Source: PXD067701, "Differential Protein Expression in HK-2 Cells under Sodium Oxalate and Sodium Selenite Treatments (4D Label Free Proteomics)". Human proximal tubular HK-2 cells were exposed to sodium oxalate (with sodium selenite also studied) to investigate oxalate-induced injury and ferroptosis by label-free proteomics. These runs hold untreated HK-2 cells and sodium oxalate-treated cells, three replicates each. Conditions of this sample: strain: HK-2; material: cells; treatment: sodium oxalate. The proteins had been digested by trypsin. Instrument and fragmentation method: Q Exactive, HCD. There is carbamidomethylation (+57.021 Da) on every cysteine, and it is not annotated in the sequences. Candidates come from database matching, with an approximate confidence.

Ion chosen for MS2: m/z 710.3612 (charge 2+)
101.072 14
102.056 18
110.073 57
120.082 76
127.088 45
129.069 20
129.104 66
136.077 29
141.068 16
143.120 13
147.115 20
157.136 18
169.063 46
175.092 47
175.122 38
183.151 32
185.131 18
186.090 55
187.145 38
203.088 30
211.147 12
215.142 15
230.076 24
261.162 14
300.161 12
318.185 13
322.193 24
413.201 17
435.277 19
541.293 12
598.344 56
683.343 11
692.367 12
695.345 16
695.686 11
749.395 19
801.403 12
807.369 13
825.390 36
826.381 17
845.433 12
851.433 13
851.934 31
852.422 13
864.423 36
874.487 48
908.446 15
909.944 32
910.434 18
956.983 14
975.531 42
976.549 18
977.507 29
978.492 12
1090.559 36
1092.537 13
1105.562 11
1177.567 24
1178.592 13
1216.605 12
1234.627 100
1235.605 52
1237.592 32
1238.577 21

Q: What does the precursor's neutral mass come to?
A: Computed: 1418.708 Da. Method: (m/z − 1.00728) × 2.

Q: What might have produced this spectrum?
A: GQGSDTYIYIFR
Confidence: secure, 99%

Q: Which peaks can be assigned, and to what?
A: 101.072 imm. Q, 120.082 imm. F, 136.077 imm. Y, 169.063 b2-NH3, 175.122 y1, 186.090 b2, 322.193 y2, 435.277 y3, 598.344 y4, 874.487 y6, 975.531 y7, 1090.559 y8, 1177.567 y9, 1216.605 y10-H2O, 1234.627 y10

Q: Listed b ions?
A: b2.

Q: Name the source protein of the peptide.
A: Cation-dependent mannose-6-phosphate receptor (M6PR, P20645), residues 65 to 76.

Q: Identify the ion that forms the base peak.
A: The ion y10 accounts for m/z 1234.627: the last 10 residues (GSDTYIYIFR), charge 1+.